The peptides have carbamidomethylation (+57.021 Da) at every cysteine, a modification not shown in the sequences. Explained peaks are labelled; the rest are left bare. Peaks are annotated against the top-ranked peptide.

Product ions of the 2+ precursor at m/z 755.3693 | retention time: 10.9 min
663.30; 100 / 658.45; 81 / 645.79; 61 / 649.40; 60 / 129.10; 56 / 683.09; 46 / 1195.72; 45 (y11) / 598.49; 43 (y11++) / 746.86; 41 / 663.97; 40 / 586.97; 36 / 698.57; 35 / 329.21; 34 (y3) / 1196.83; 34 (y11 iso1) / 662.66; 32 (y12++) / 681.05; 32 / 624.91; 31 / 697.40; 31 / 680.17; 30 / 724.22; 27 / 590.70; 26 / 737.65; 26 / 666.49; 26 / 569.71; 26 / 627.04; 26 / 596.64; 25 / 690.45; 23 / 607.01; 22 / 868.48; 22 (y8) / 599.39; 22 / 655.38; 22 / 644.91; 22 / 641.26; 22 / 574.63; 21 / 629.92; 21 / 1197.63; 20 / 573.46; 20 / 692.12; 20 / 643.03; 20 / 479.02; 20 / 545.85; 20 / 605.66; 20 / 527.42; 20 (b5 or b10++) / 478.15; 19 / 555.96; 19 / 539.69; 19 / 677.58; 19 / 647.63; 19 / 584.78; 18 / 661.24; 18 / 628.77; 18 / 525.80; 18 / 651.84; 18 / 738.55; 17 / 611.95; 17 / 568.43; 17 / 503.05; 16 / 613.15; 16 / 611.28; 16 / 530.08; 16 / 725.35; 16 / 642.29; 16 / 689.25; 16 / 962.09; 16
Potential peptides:
1. GEKPDDGQPEKPGR - 90%
PTMs: none
Precursor error: +1.4 ppm
Bond coverage: 4 of 13
From protein: Transmembrane protein (TGME49_225350, A0A125YUU5)
Location: 69-82
Neutral mass: 1508.724 Da

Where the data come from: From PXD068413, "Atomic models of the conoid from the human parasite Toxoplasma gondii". The sample was taken from Toxoplasma gondii. The proteins were cleaved with trypsin. Spectrometer: Orbitrap Eclipse. The fragment scans are low resolution (about ±0.5 m/z).